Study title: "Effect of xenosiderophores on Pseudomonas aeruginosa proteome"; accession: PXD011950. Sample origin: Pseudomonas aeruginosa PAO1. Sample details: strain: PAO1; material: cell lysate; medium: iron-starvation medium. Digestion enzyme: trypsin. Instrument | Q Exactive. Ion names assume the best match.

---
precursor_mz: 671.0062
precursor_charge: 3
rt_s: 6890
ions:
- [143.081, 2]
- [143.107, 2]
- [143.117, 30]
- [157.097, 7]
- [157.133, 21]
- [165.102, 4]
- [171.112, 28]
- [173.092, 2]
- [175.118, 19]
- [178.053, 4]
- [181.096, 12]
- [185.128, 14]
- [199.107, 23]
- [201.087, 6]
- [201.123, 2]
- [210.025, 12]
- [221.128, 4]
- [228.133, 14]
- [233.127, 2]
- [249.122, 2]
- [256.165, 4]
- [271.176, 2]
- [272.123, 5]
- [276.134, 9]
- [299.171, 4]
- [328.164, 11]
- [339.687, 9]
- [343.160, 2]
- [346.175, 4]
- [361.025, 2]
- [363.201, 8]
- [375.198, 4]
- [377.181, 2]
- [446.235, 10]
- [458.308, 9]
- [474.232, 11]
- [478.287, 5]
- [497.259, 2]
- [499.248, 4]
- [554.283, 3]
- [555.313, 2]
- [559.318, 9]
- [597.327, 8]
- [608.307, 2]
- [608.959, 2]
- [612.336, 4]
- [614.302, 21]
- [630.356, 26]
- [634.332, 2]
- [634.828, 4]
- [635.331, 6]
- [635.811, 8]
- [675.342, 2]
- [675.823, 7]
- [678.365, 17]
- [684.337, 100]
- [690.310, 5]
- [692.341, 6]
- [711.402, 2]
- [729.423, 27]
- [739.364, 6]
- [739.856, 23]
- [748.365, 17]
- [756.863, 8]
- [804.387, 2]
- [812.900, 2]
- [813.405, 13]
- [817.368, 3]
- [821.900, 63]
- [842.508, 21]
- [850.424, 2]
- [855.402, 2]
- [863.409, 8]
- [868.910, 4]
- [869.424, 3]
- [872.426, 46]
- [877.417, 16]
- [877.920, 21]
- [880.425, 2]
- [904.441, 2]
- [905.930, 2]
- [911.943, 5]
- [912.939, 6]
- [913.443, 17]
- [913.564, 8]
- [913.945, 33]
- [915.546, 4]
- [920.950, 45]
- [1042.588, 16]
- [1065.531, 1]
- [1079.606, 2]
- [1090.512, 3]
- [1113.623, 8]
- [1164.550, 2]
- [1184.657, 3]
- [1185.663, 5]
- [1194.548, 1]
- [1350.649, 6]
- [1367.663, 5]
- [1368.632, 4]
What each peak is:
684.337 → y11(2+)
821.900 → y13(2+)
872.426 → y14(2+)
920.950 → y15(2+)
143.117 → a2
171.112 → b2
739.856 → y12-NH3(2+)
199.107 → internal PT
614.302 → y15(3+)
175.118 → y1
678.365 → y5
748.365 → y12(2+)
228.133 → internal NL
181.096 → internal PT-H2O
328.164 → internal PTF-H2O
474.232 → internal PTFQ
339.687 → y5(2+)
276.134 → internal FQ
635.811 → y10(2+)
675.823 → y11-NH3(2+)
739.364 → y12-H2O(2+)
201.087 → internal AE
1350.649 → y11-NH3
690.310 → internal PYNLSD
478.287 → y3
911.943 → y15-H2O(2+)
1367.663 → y11
221.128 → internal TF-CO
346.175 → internal PTF
554.283 → y9(2+)
812.900 → y13-H2O(2+)
173.092 → internal AE-CO
249.122 → internal TF
377.181 → internal TFQ
201.123 → internal LS
497.259 → y8(2+)
880.425 → y7
Putative peptide: GIPTFQPYNLSDAEFRR
Est. probability: 99%
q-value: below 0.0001
Source protein: chitinase (chiC, Q9I1H5)
Order not shown by the fragments: G1-I2, S11-D12, A13-E14, F15-R16